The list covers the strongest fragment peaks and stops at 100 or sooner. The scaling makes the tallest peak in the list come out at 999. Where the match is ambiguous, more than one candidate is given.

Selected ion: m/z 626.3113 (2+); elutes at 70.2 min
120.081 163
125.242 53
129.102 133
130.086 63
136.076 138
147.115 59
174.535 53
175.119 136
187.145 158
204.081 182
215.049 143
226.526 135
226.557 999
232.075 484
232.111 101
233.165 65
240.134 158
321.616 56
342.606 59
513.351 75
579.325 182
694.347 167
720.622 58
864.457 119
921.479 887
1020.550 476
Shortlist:
1) AC[+57.0215]VGGLDLSFGR (prob. 0.99)
Modified residues: carbamidomethylation on C2 | Elemental formula: C53H86N16O17S | Calculated mass: 1250.6078 Da | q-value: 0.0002
Annotated peaks: 175.119 is y1; 579.325 is y5; 694.347 is y6; 864.457 is y8; 921.479 is y9; 1020.550 is y10; 232.075 is b2; 204.081 is a2; 120.081 is Imm-F

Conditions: Sample: Fomitopsis pinicola. Digestion of the proteins employed trypsin. Instrument | Orbitrap Exploris 480.